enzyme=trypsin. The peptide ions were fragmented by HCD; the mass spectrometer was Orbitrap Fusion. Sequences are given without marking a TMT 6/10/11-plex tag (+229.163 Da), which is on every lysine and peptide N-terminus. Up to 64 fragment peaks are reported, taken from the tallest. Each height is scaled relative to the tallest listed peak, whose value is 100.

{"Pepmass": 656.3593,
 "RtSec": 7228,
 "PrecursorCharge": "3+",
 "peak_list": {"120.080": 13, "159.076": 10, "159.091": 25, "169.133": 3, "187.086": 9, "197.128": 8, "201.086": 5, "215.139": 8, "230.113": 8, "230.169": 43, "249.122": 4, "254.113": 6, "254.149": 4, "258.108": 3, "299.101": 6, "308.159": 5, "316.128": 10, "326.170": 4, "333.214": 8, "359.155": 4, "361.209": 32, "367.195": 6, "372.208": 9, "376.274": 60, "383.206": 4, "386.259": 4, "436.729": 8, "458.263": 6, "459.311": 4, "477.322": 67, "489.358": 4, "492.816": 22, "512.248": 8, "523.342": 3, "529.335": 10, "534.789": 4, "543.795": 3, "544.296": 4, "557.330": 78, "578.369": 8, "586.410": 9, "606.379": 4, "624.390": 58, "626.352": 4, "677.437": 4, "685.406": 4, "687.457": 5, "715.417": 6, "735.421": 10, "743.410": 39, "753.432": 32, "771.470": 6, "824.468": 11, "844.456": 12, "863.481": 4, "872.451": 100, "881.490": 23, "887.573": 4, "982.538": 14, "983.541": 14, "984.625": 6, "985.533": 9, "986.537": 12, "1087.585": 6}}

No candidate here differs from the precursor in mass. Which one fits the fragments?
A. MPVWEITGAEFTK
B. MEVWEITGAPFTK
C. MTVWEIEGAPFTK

MPVWEITGAEFTK (A).

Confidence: 99%
Ions assigned: 120.080 immonium F | 159.076 internal-TG | 159.091 immonium W | 169.133 internal-PV-CO | 197.128 internal-PV | 201.086 internal-AE | 215.139 internal-IT | 230.113 internal-TGA | 230.169 tag ion | 249.122 internal-FT | 258.108 internal-GAE | 316.128 internal-WE | 333.214 a1 | 359.155 internal-TGAE | 361.209 b1 | 376.274 y1 | 383.206 internal-PVW | 458.263 b2 | 459.311 y2-H2O | 477.322 y2 | 512.248 internal-PVWE | 529.335 a3 | 557.330 b3 | 606.379 y3-H2O | 624.390 y3 | 715.417 a4 | 735.421 y4-H2O | 743.410 b4 | 753.432 y4 | 824.468 y5 | 844.456 a5 | 863.481 y6-H2O | 872.451 b5 | 881.490 y6 | 982.538 y7 | 983.541 y7 M+1 | 985.533 b6